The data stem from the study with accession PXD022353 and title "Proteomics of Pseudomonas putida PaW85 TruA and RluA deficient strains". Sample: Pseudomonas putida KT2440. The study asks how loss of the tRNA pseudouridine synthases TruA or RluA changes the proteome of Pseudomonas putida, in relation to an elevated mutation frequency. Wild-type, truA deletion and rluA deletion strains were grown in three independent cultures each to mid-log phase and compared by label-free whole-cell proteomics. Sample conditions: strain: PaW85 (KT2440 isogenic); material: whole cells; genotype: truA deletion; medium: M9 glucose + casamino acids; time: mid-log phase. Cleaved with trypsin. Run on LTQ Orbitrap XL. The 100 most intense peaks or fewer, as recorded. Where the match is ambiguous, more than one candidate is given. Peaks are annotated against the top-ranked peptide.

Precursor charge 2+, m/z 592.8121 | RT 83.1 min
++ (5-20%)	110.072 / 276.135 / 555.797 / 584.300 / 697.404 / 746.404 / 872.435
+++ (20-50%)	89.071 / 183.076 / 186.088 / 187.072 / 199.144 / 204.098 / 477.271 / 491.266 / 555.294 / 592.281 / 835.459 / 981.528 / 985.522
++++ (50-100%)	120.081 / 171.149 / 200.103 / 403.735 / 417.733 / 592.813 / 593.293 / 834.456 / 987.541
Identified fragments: y2 (204.098); y7 (872.435); y8 (985.522); b2 (200.103); b6 (697.404); b7 (834.456); b7++ (417.733); b8 (981.528); b8++ (491.266); b9++ (555.294); y2-H2O (186.088); y2-NH3 (187.072); b2-NH3 (183.076); p-NH3++ (584.300); p++ (592.813); int(FQ) (276.135); Imm-H (110.072); Imm-F (120.081); b9++ isotope (555.797); b7 isotope (835.459)
Likeliest peptide: AQLLRDHFQG (near certain, 99%)
Modified residues: none | Precursor mass error: -0.1 ppm | Share of listed intensity explained: 64% | Bond coverage: 6 of 9 | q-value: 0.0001 | From protein: Uncharacterized protein (PP_5641, A0A140FWJ4) | Stretches of unproven order: A1-Q2, L4-D6